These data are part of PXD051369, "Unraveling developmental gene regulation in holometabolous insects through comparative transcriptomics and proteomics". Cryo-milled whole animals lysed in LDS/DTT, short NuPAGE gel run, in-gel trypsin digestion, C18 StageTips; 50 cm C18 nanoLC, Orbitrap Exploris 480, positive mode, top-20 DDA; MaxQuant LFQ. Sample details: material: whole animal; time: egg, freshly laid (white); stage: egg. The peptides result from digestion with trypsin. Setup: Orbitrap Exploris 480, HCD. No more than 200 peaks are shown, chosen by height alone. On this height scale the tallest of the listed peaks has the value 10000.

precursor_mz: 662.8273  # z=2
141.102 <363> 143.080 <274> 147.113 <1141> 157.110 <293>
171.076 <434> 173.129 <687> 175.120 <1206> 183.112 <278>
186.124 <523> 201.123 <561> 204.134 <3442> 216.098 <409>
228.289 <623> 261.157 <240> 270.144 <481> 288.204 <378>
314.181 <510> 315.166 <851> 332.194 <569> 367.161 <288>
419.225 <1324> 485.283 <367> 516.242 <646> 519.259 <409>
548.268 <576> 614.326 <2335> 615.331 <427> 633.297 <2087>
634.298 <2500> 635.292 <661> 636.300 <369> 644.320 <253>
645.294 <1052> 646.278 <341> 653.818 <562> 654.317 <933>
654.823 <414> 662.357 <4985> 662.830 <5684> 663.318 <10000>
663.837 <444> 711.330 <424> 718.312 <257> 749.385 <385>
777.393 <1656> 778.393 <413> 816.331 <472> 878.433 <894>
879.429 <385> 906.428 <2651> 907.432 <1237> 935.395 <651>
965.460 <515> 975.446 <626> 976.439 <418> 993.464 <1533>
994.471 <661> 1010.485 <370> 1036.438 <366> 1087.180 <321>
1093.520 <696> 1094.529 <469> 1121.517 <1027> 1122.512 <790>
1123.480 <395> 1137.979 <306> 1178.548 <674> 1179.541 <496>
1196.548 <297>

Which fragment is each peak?
147.113: y1, 204.134: y2, 332.194: y3, 419.225: y4, 548.268: y5, 711.330: y6, 485.283: b4, 614.326: b5, 777.393: b6, 906.428: b7, 993.464: b8, 1121.517: b9, 1178.548: b10, 186.124: y2-H2O, 314.181: y3-H2O, 315.166: y3-NH3, 975.446: b8-H2O, 878.433: a7, 1093.520: a9, 653.818: precursor-H2O++, 654.317: precursor-NH3++, 662.830: precursor++, 173.129: int SL-CO, 183.112: int SL-H2O, 201.123: int SL, 216.098: int QS, 615.331: b5 13C, 654.823: precursor-NH3++ 13C, 778.393: b6 13C, 879.429: a7 13C, 907.432: b7 13C, 994.471: b8 13C, 1094.529: a9 13C, 1122.512: b9 13C, 1179.541: b10 13C

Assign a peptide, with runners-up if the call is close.
- RQSLEYESQGK, probability 99%

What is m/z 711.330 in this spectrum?
The ion observed at m/z 711.330 is y6. It represents the last 6 residues (YESQGK), charge 1+.

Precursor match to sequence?
The error is -1.4 ppm relative to the theoretical m/z of 662.8282.

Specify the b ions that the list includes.
b4, b5, b6, b7, b8, b9 and b10.

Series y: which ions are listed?
y1, y2, y3, y4, y5 and y6.